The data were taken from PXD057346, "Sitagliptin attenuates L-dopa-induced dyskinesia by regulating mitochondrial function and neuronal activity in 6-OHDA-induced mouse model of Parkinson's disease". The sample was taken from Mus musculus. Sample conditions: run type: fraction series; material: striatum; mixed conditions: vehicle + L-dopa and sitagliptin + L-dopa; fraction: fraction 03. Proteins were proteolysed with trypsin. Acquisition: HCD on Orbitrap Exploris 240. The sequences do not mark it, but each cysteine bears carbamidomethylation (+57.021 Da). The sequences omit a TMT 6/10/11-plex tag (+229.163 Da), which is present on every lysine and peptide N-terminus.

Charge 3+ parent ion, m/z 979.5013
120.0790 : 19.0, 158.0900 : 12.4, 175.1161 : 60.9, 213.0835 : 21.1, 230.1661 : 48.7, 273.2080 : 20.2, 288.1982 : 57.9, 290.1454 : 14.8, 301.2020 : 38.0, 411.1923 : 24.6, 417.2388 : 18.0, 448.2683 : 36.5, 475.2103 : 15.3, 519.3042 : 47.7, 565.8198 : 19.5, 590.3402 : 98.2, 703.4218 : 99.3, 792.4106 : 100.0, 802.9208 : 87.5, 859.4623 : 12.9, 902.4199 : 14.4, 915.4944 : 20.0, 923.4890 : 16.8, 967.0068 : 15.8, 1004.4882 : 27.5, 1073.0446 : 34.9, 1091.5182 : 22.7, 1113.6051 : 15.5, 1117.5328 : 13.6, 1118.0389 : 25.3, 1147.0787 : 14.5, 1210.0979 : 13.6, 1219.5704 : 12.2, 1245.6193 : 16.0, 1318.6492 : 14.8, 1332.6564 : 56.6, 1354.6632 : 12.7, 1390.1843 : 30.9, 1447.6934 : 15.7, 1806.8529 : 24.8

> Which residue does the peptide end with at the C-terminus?
The residue is arginine (R).

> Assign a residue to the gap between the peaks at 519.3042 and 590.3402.
The interval measures 71.0360 and matches alanine (A), residue mass 71.0371.

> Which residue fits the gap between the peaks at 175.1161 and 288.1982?
Peak-to-peak difference 113.0821; matches leucine or isoleucine (L/I), residue mass 113.0841.

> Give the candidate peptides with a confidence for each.
AFAALPSSRPVYDIQSPDFVEELR, 99%

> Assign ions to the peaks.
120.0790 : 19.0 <immonium F>, 158.0900 : 12.4 <y1-NH3+>, 175.1161 : 60.9 <y1+>, 213.0835 : 21.1 <internal PD>, 230.1661 : 48.7 <whole tag>, 273.2080 : 20.2 <a1+>, 288.1982 : 57.9 <y2+>, 290.1454 : 14.8 <internal FAA>, 301.2020 : 38.0 <b1+>, 411.1923 : 24.6 <?>, 417.2388 : 18.0 <y3+>, 448.2683 : 36.5 <b2+>, 475.2103 : 15.3 <internal PVYD>, 519.3042 : 47.7 <b3+>, 565.8198 : 19.5 <b9++>, 590.3402 : 98.2 <b4+>, 703.4218 : 99.3 <b5+>, 792.4106 : 100.0 <y6+>, 802.9208 : 87.5 <b13++>, 859.4623 : 12.9 <b14++>, 902.4199 : 14.4 <?>, 915.4944 : 20.0 <?>, 923.4890 : 16.8 <b15++>, 967.0068 : 15.8 <b16++>, 1004.4882 : 27.5 <y8+>, 1073.0446 : 34.9 <b18++>, 1091.5182 : 22.7 <y9+>, 1113.6051 : 15.5 <b9-NH3+>, 1117.5328 : 13.6 <y19++>, 1118.0389 : 25.3 <y19++ iso1>, 1147.0787 : 14.5 <?>, 1210.0979 : 13.6 <?>, 1219.5704 : 12.2 <y10+>, 1245.6193 : 16.0 <?>, 1318.6492 : 14.8 <y23++>, 1332.6564 : 56.6 <y11+>, 1354.6632 : 12.7 <?>, 1390.1843 : 30.9 <?>, 1447.6934 : 15.7 <y12+>, 1806.8529 : 24.8 <y15+>